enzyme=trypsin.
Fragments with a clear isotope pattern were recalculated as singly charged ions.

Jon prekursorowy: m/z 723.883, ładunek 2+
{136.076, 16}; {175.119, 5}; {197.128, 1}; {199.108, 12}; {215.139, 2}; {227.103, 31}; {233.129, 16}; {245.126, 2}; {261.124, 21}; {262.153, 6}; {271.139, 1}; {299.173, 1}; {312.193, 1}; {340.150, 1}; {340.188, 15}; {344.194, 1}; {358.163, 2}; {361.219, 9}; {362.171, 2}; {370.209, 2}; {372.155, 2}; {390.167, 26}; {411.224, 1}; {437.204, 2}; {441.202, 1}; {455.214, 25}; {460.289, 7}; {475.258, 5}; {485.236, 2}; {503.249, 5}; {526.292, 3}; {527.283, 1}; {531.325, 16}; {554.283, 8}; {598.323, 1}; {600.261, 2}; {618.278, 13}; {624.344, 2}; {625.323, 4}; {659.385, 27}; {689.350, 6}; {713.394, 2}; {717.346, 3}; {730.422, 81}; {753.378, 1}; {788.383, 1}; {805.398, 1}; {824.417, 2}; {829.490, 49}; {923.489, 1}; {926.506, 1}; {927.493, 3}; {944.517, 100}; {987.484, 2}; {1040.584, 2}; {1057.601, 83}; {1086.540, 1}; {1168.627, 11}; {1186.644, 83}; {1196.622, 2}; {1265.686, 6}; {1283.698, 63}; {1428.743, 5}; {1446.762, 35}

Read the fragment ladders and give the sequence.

Precursor at m/z 723.883 and 2+, hence neutral mass 1445.751 Da.

We read the y series from the C-terminus, starting from water plus a proton (19.018):
y1 175.119: +156.101 = R
y2 262.153: +87.034 = S
y3 361.219: +99.066 = V
y4 460.289: +99.070 = V
y5 531.325: +71.036 = A
y6 659.385: +128.060 = Q
y7 730.422: +71.037 = A
y8 829.490: +99.068 = V
y9 944.517: +115.027 = D
y10 1057.601: +113.084 = L/I
y11 1186.644: +129.043 = E
y12 1283.698: +97.054 = P
Intact peptide (MH+) less the final y ion: 163.06 = Y

b-ion ladder, read starting at the N-terminus, from a single proton (1.007):
b2 261.124: +260.117 = a gap, perhaps L/I + M(+15.99), or P + Y
b3 390.167: +129.043 = E
b4 503.249: +113.082 = L/I
b5 618.278: +115.029 = D
b6 717.346: +99.068 = V
b7 788.383: +71.037 = A
b9 987.484: +199.101 = a gap, perhaps A + Q
b10 1086.540: +99.056 = V
Last b -> MH+ - H2O (whole peptide): 342.21 = a gap that this step does not resolve

Assigned peptide YPELDVAQAVVSR, theoretical mass 1445.751 Da. The ladders do not distinguish L from I.

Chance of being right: 0.99
Identified fragments: 136.076 -> imm. Y, 175.119 -> y1, 199.108 -> int(PE-CO), 227.103 -> int(PE), 233.129 -> a2, 245.126 -> y2-NH3, 261.124 -> b2, 262.153 -> y2, 271.139 -> int(AQA), 299.173 -> int(VAQ), 340.150 -> int(ELD-H2O), 340.188 -> int(PEL), 344.194 -> y3-NH3, 358.163 -> int(ELD), 361.219 -> y3, 362.171 -> a3, 370.209 -> int(VAQA), 372.155 -> b3-H2O, 390.167 -> b3, 455.214 -> int(PELD), 460.289 -> y4, 475.258 -> a4, 485.236 -> b4-H2O, 503.249 -> b4, 531.325 -> y5, 554.283 -> int(PELDV), 600.261 -> b5-H2O, 618.278 -> b5, 625.323 -> int(PELDVA), 659.385 -> y6, 689.350 -> a6, 713.394 -> y7-NH3, 717.346 -> b6, 730.422 -> y7, 788.383 -> b7, 829.490 -> y8, 926.506 -> y9-H2O, 927.493 -> y9-NH3, 944.517 -> y9, 987.484 -> b9, 1040.584 -> y10-NH3, 1057.601 -> y10, 1086.540 -> b10, 1168.627 -> y11-H2O, 1186.644 -> y11, 1265.686 -> y12-H2O, 1283.698 -> y12, 1446.762 -> p